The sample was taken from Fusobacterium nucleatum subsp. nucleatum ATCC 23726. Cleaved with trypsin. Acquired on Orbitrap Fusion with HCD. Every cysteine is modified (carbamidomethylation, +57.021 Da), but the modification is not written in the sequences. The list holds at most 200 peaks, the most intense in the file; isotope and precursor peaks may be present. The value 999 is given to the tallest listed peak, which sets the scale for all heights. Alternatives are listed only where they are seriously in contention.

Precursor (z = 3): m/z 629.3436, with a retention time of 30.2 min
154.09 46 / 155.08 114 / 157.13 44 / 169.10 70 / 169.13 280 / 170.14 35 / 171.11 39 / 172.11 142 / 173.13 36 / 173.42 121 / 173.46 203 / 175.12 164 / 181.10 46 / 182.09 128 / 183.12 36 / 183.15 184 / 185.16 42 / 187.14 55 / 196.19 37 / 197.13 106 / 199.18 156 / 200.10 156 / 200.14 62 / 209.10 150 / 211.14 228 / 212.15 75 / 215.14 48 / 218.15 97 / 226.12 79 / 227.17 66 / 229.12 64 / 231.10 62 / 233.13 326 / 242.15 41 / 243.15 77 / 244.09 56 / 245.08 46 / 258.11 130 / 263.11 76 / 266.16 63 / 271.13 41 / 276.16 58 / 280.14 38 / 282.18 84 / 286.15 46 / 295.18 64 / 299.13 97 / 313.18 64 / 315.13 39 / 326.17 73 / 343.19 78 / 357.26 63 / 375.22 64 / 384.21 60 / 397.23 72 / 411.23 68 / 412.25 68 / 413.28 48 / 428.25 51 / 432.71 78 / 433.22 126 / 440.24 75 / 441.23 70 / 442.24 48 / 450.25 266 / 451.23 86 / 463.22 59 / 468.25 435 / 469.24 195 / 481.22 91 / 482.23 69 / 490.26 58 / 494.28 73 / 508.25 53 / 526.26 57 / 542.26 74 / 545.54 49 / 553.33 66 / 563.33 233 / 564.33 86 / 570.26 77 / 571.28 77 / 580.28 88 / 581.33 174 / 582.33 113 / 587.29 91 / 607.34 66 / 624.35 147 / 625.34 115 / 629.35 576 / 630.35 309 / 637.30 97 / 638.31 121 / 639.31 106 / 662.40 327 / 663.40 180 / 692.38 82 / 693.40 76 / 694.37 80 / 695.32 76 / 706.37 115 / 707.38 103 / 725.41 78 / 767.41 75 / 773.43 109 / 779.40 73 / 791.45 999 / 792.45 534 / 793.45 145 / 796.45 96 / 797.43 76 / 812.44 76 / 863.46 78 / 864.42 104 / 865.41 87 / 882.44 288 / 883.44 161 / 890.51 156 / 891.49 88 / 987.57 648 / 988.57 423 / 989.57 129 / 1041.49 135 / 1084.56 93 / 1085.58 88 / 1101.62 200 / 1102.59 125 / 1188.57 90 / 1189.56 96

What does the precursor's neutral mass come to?
That works out to 1885.009 Da: (m/z − 1.00728) × 3.

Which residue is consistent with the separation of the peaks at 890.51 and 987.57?
For a gap of 97.06, the match is proline (P), with residue mass 97.05.

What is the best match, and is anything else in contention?
- QAITENKNPVEVIFQR - 99%

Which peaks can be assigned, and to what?
mz,ion
791.45,y6
987.57,y8
629.35,precursor+++
792.45,y6 iso1
988.57,y8 iso1
662.40,y5
882.44,b8-NH3
450.25,y3
563.33,y4
1101.62,y9
663.40,y5 iso1
175.12,y1
883.44,b8-NH3 iso1
200.10,b2
890.51,y7
793.45,y6 iso2
172.11,a2
989.57,y8 iso2
182.09,b2-H2O
433.22,y3-NH3
773.43,y6-H2O
1084.56,y9-NH3
564.33,y4 iso1
767.41,b7-H2O
494.28,y8++
326.17,int(PVE)
441.23,b8-H2O++
313.18,b3
295.18,b3-H2O
526.26,b5-NH3
286.15,y2-NH3